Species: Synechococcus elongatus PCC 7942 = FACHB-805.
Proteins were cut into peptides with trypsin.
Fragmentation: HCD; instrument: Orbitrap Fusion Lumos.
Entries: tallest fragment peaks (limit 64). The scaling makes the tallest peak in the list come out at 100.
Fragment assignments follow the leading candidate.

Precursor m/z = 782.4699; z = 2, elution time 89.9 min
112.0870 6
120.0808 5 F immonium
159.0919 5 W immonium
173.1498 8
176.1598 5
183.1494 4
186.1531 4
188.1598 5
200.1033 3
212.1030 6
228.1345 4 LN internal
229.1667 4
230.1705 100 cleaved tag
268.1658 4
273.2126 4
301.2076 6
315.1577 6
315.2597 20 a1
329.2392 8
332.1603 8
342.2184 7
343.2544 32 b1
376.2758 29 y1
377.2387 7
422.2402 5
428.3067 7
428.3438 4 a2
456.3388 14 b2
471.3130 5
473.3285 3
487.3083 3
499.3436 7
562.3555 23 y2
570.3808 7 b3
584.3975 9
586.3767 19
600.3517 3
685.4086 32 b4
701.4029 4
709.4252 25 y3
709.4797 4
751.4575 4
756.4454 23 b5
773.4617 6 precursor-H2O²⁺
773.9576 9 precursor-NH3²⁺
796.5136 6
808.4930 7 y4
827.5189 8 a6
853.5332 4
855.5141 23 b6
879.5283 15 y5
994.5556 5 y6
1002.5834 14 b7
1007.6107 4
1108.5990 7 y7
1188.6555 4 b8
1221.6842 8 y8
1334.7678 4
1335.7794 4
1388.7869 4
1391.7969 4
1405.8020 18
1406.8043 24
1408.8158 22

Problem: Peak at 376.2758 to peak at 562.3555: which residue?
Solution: Peak-to-peak difference 186.0797; matches tryptophan (W), residue mass 186.0793.

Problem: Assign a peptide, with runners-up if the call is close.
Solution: [+229.1629]-LLNDAVFWK[+229.1629]
Estimated confidence: 99%

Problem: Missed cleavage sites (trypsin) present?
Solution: No site was missed.